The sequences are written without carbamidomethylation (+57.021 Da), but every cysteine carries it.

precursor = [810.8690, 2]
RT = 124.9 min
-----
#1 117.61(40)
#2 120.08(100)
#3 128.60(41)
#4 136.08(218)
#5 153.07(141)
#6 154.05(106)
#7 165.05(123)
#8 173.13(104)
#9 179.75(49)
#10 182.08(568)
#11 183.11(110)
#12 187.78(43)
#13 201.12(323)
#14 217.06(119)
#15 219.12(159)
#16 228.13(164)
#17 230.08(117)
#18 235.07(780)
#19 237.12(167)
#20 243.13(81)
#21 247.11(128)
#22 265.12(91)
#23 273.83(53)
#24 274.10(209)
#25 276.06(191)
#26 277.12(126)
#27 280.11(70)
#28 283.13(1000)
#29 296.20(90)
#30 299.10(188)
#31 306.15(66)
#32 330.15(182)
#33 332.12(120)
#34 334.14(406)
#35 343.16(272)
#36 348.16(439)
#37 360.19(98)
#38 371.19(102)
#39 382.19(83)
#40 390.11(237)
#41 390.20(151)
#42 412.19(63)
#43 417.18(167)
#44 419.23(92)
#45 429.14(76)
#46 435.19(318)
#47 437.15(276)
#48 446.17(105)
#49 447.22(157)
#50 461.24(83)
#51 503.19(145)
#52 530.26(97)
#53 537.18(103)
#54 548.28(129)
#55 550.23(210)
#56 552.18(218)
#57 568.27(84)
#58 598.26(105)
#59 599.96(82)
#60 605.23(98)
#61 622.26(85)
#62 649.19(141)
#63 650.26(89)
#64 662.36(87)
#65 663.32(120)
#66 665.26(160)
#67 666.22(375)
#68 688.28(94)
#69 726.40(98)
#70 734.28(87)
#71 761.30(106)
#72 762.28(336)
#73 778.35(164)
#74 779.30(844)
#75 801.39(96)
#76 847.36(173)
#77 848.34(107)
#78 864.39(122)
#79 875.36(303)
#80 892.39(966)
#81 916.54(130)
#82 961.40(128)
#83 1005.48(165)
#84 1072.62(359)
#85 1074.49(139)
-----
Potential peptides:
1. INDCFELLSM(ox)VTY (near certain, 99%)
Modified residues: oxidation on M10
Calculated monoisotopic mass: 1619.7211 Da
Intensity explained: 52%
Cleavages seen: 9 of 12
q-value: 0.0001
Measured neutral mass: 1619.723 Da
Termini: one end was not made by the enzyme
Explained peaks:
mz,ion
120.08,imm. F
136.08,imm. Y
182.08,y1+
228.13,b2+
265.12,y2-H2O+
283.13,y2+
330.15,int(LSM(ox)-H2O)
334.14,int(SM(ox)V)
343.16,b3+
348.16,int(LSM(ox))
382.19,y3+
390.11,int(NDC)
390.20,int(FEL)
435.19,int(SM(ox)VT)
437.15,int(CFE)
447.22,int(LSM(ox)V)
461.24,int(LLSM(ox))
503.19,b4+
537.18,int(NDCF)
550.23,int(CFEL)
552.18,int(DCFE)
622.26,a5+
650.26,b5+
762.28,b6-NH3+
779.30,b6+
864.39,a7+
875.36,b7-NH3+
892.39,b7+
1074.49,b9-H2O+

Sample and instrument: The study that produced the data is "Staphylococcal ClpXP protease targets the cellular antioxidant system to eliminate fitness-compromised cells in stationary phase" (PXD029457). Sampled organism(s): Staphylococcus aureus. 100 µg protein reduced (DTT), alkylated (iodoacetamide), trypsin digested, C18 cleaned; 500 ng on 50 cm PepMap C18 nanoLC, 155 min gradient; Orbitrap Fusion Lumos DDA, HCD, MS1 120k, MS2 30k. Peptides were generated by digestion with trypsin. What were the spectra measured on? Orbitrap Fusion Lumos.